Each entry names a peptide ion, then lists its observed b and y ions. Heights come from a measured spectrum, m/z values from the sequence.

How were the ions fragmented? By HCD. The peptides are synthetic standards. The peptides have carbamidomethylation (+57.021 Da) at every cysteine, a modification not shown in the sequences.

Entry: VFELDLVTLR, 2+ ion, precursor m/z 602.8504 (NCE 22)
958.557   1000 "y(8)"
247.144   746 "b(2)"
716.430   521 "y(6)"
829.514   506 "y(7)"
376.187   428 "b(3)"
389.251   299 "y(3)"
488.319   242 "y(4)"
553.316   216 "y(9)(2+)"
601.403   191 "y(5)"
489.271   122 "b(4)"
604.298   107 "b(5)"
1105.625   94 "y(9)"
816.450   73 "b(7)"
288.203   55 "y(2)"
479.782   52 "y(8)(2+)"
175.119   47 "y(1)"
917.498   12 "b(8)"
1030.582   5 "b(9)"
415.261   4 "y(7)(2+)"
358.719   2 "y(6)(2+)"

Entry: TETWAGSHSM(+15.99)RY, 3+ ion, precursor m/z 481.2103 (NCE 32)
231.098   1000 "b(2)"
462.703   931 "y(8)(2+)"
924.399   837 "y(8)"
853.362   602 "y(7)"
606.267   484 "y(10)(2+)"
555.743   483 "y(9)(2+)"
572.250   396 "y(4)"
427.185   383 "y(7)(2+)"
182.081   368 "y(1)"
709.309   309 "y(5)"
355.158   282 "y(5)(2+)"
796.341   144 "y(6)"
485.218   132 "y(3)"
398.674   104 "y(6)(2+)"
338.182   94 "y(2)"
332.145   65 "b(3)"

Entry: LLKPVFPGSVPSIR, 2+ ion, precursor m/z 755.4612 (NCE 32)
1155.652   1000 "y(11)"
812.462   478 "y(8)"
175.119   266 "y(1)"
642.377   221 "y(12)(2+)"
959.531   181 "y(9)"
472.288   119 "y(4)"
480.269   75 "y(9)(2+)"
227.175   65 "b(2)"
1058.599   64 "y(10)"
698.460   53 "b(6)"
715.410   48 "y(7)"
578.330   46 "y(11)(2+)"
406.735   37 "y(8)(2+)"
551.392   27 "b(5)"
355.270   20 "b(3)"
1283.747   20 "y(12)"
375.235   18 "y(3)"
452.323   18 "b(4)"
658.388   16 "y(6)"

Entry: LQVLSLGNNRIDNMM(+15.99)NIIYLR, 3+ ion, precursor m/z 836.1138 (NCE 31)
242.150   1000 "b(2)"
1027.020   391 "y(17)(2+)"
341.218   385 "b(3)"
1133.096   377 "y(19)(2+)"
1083.562   333 "y(18)(2+)"
926.961   271 "y(15)(2+)"
983.503   188 "y(16)(2+)"
175.119   78 "y(1)"
1183.596   49 "y(9)"
451.266   34 "y(3)"
564.350   29 "y(4)"
541.334   28 "b(5)"
898.451   27 "y(14)(2+)"
791.477   25 "y(6)"
454.302   24 "b(4)"
841.429   21 "y(13)(2+)"
677.434   21 "y(5)"
1298.623   19 "y(10)"
288.203   18 "y(2)"

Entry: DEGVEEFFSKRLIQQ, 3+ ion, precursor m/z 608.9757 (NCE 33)
790.925   1000 "y(13)(2+)"
245.077   649 "b(2)"
712.880   617 "y(11)(2+)"
302.098   404 "b(3)"
648.359   245 "y(10)(2+)"
583.838   222 "y(9)(2+)"
872.531   222 "y(7)"
1019.600   189 "y(8)"
147.076   181 "y(1)"
762.414   135 "y(12)(2+)"
657.404   108 "y(5)"
275.135   106 "y(2)"
1166.668   105 "y(9)"
785.499   77 "y(6)"
510.303   63 "y(8)(2+)"
1295.711   38 "y(10)"
401.167   24 "b(4)"
436.769   21 "y(7)(2+)"
1424.753   14 "y(11)"